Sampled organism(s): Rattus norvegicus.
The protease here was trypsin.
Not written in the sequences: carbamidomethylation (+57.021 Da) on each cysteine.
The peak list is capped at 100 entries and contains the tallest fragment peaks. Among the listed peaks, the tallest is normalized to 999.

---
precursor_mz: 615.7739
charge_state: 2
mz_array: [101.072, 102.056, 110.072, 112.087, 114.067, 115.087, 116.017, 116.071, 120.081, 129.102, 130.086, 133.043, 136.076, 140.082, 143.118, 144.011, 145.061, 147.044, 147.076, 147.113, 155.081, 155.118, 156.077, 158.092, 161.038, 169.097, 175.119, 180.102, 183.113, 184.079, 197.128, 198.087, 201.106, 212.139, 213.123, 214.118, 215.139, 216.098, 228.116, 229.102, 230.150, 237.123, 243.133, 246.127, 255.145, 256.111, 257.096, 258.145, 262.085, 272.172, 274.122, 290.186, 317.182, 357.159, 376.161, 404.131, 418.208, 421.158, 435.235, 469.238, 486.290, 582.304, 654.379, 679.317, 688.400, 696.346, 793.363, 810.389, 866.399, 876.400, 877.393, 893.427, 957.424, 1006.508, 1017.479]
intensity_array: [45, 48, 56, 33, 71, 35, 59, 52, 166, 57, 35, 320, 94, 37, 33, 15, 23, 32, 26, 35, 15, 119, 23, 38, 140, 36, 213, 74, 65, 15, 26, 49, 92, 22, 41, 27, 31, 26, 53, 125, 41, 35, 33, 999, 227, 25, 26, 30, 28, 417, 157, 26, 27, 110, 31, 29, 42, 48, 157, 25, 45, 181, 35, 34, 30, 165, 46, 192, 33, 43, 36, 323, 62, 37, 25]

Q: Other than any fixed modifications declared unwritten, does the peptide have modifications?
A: Yes, the peptide bears oxidation on M3.

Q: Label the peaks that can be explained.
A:
y1 +R: 175.119
y2 +P: 272.172
y3 +Y: 435.235
y4 +F: 582.304
y5 +N: 696.346
y6 +N: 810.389
y7 +M[+15.9949]: 957.424
b2 +CL: 274.122
b3 +M[+15.9949]: 421.158
y1-17: 158.092
y2-17: 255.145
y3-17: 418.208
y5-17: 679.317
y6-17: 793.363
y7-64: 893.427
y8-64: 1006.508
b2-18: 256.111
b3-64: 357.159
a1: 133.043
a2: 246.127
int. M[+15.9949]N: 262.085
int. NNF: 376.161
imm. R-17: 112.087
imm. F: 120.081
imm. Y: 136.076

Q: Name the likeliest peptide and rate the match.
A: CLM[+15.9949]NNFYPR (0.99)

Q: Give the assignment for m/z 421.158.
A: Peak at m/z 421.158, assigned b3: the first 3 residues (CLM), charge 1+.